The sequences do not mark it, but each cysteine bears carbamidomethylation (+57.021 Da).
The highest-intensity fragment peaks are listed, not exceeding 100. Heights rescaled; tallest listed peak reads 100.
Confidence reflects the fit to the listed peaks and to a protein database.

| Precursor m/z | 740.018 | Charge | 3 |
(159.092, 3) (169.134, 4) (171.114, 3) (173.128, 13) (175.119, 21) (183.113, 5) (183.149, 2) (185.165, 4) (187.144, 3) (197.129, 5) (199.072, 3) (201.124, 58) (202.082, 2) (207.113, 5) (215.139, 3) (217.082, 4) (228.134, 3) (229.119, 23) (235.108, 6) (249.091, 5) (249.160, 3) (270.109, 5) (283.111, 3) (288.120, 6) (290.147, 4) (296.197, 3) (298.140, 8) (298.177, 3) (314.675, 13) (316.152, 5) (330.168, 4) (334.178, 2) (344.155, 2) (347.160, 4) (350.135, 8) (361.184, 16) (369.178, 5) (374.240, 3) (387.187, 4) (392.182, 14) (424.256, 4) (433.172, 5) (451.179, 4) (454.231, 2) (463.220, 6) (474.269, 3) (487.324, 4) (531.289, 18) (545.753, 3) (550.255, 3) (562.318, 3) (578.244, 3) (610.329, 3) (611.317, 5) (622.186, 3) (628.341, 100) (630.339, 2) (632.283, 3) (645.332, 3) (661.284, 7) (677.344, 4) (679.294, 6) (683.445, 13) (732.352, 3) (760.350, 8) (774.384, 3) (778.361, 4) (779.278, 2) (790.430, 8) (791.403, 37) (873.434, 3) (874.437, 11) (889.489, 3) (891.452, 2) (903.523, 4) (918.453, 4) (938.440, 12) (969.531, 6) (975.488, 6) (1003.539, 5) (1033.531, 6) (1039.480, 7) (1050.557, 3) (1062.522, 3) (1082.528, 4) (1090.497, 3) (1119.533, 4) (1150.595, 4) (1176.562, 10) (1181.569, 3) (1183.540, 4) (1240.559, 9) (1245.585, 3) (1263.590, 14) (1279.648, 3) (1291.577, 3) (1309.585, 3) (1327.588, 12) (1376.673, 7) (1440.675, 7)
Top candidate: DLYAN[Deamidated]TVLSGGSTM[Oxidation]YPGIADR
Estimated confidence: secure, 99%
Modifications: deamidation on N5 and oxidation on M14 | Molecular formula: C95H148N24O35S | Share of listed intensity explained: 73% | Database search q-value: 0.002 | Observed mass: 2217.032 Da | Stretches of unproven order: D1-L2, G11-S12
Peak annotations:
175.12 y1
290.15 y2
361.18 y3
474.27 y4
531.29 y5
628.34 y6
314.68 y6^2
791.40 y7
938.44 y8
1039.48 y9
1183.54 y11
1240.56 y12
1327.59 y13
1440.68 y14
229.12 b2
392.18 b3
463.22 b4
578.24 b5
679.29 b6
778.36 b7
891.45 b8
344.16 y3-NH3
610.33 y6-H2O
611.32 y6-NH3
774.38 y7-NH3
874.44 y8-CH4SO
975.49 y9-CH4SO
1062.52 y10-CH4SO
1176.56 y12-CH4SO
1263.59 y13-CH4SO
1309.59 y13-H2O
1376.67 y14-CH4SO
661.28 b6-H2O
760.35 b7-H2O
873.43 b8-H2O
201.12 a2
550.26 a5
171.11 internal GI
199.07 internal N[Deamidated]T-H2O
202.08 internal SGG
207.11 internal YA-CO
217.08 internal N[Deamidated]T
235.11 internal YA
249.09 internal TM[Oxidation]
270.11 internal AN[Deamidated]T-H2O
288.12 internal AN[Deamidated]T
298.14 internal N[Deamidated]TV-H2O
316.15 internal N[Deamidated]TV
350.14 internal YAN[Deamidated]
387.19 internal AN[Deamidated]TV
451.18 internal YAN[Deamidated]T
454.23 internal PGIAD

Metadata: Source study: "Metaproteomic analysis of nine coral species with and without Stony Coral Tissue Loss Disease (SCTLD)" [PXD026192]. Metaproteomic survey of the coral holobiont in nine reef-building coral species sampled as apparently healthy colonies or colonies with Stony Coral Tissue Loss Disease (SCTLD), to find molecular traits of disease progression shared across species. The runs here cover six species. Experimental condition: organism: Meandrina meandrites; material: coral nubbin (tissue with skeleton). Protease used: trypsin. Acquisition instrument: Orbitrap Fusion Lumos.